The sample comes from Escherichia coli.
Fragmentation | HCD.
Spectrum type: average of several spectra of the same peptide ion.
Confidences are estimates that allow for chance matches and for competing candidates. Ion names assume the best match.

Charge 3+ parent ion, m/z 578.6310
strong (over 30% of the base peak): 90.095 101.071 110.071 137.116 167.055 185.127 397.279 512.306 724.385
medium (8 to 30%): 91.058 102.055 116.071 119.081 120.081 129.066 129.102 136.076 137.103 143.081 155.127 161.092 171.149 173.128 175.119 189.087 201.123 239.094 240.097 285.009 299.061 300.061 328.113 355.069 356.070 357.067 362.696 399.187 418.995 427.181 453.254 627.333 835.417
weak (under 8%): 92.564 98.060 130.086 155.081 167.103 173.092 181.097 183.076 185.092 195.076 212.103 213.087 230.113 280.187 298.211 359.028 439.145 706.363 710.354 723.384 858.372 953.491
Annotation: 185.127 y1; 298.211 y2; 397.279 y3; 512.306 y4; 627.333 y5; 724.385 y6; 362.696 y6++; 953.491 y8; 189.087 b2; 453.254 b4; 710.354 b6; 835.417 y7-NH3; 161.092 a2; 328.113 int(PDD); 427.181 int(PDDV); 101.071 imm. Q; 102.055 imm. E
Peptide call: STK[+8.0142]QQEATQPDDVIR[+10.0083]
Certainty: near certain
Other possibilities: none found
PTMs: a heavy SILAC label on K3 and a heavy SILAC label on R15; Formula: C58[13C]12H118N16[15N]6O28; Calculated mass: 1732.8711 Da; Intensity explained: 40%; Protein match: Uncharacterized protein YncE (yncE, P76116); Protein positions: 336-350; Species: Escherichia coli; Residues the ladder does not order: S1-T2, K3-Q4, Q5-E6, T8-Q9